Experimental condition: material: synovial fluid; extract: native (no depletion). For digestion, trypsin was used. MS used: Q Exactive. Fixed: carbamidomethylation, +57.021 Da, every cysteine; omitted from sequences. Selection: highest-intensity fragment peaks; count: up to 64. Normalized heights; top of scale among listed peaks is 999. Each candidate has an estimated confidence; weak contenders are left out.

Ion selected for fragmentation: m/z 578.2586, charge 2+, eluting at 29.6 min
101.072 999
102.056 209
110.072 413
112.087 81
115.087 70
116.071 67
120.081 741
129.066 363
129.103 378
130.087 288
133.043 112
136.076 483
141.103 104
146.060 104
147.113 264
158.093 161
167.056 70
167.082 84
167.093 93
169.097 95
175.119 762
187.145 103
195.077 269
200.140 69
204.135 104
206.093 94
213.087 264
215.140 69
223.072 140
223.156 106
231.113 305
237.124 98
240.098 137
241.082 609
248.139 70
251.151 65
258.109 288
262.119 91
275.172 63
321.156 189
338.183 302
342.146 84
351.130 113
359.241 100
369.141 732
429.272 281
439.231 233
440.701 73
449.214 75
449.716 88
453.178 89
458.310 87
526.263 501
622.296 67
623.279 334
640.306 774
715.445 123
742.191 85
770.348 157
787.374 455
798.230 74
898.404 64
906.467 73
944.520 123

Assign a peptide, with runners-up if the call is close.
(-17.03)-QEQFNSTYR
Posterior probability: 99%
Also possible: nothing close

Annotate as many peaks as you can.
101.072 imm(Q), 102.056 imm(E), 112.087 imm(R-NH3), 120.081 imm(F), 136.076 imm(Y), 158.093 y1-NH3, 175.119 y1, 213.087 a2, 223.072 b2-H2O, 240.098 internal EQ-H2O, 241.082 b2, 258.109 internal EQ, 262.119 internal FN, 321.156 y2-NH3, 338.183 y2, 351.130 b3-H2O, 369.141 b3, 439.231 y3, 449.214 y7-H2O++, 526.263 y4, 622.296 y5-H2O, 623.279 y5-NH3, 640.306 y5, 770.348 y6-NH3, 787.374 y6, 898.404 y7-NH3

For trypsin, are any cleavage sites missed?
Missed sites: 0.

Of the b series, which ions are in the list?
b2 and b3.

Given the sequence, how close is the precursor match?
Calculated m/z 578.2569 implies an error of +2.9 ppm.